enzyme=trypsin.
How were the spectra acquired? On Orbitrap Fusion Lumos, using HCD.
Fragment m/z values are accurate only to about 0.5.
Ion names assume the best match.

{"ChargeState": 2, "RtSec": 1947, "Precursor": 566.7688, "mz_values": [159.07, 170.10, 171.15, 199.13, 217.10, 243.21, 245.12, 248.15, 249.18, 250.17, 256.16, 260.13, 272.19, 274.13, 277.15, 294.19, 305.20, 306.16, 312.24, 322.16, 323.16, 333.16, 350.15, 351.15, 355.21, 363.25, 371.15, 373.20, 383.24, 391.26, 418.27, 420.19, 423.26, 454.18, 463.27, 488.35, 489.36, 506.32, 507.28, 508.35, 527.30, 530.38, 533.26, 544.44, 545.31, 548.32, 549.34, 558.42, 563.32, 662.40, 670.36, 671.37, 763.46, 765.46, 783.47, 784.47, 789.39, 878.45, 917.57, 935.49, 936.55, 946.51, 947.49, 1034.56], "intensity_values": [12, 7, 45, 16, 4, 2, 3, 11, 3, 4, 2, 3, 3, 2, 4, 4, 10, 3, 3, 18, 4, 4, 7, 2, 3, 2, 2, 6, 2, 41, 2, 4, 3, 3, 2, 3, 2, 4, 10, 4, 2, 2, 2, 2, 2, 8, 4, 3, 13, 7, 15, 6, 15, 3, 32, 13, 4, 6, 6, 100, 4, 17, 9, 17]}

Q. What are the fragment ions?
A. 783.47 -> y7, 322.16 -> a2, 946.51 -> y8, 670.36 -> y6, 784.47 -> y7 iso1, 248.15 -> y2, 507.28 -> y5, 947.49 -> y8 iso1, 350.15 -> b2, 671.37 -> y6 iso1, 420.19 -> y4, 508.35 -> y5 iso1, 765.46 -> y7-H2O, 351.15 -> b2 iso1, 463.27 -> b3, 363.25 -> y3

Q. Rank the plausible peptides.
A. WYLYSGDTK, 99%

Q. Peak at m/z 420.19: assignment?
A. The peak at m/z 420.19 is y4: the last 4 residues (GDTK), charge 1+.